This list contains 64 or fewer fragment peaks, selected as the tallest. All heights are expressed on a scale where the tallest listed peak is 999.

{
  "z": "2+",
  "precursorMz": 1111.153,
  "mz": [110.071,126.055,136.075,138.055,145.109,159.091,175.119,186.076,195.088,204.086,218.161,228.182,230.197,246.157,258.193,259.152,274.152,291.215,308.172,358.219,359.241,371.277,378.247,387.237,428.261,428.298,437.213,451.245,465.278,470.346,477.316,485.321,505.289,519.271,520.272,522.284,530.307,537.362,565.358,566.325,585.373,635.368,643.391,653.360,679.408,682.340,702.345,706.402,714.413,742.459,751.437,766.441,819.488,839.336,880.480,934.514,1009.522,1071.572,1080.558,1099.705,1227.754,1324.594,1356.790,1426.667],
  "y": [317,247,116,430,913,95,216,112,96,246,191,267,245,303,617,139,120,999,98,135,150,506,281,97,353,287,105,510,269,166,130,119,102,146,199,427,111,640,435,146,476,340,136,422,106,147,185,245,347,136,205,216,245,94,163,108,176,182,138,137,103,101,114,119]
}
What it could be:
1. [+144.1021]-IIVDELK[+144.1021]QEVISTSSK[+144.1021], very high
Mods: an iTRAQ 4-plex tag on the N-terminus, an iTRAQ 4-plex tag on K7 and an iTRAQ 4-plex tag on K16; Explained intensity: 41%; Cleavages seen: 14 of 15; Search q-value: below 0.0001; Protein match: Small ribosomal subunit protein RACK1 (Rack1, P68040); Protein positions: 265-280
Fragment annotation:
291.215 → y1
145.109 → cleaved tag
258.193 → b1
371.277 → b2
585.373 → b4
653.360 → y5
714.413 → b5
378.247 → y2
465.278 → y3
230.197 → a1
819.488 → b12-H2O^2+
766.441 → y6
470.346 → b3
566.325 → y4
1099.705 → b7
643.391 → internal ELK[+144.1021]Q
1356.790 → b9
530.307 → internal K[+144.1021]QE
1227.754 → b8

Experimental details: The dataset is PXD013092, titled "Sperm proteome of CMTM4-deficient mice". Species of origin: Mus musculus. enzyme=trypsin. These spectra were measured on Q Exactive.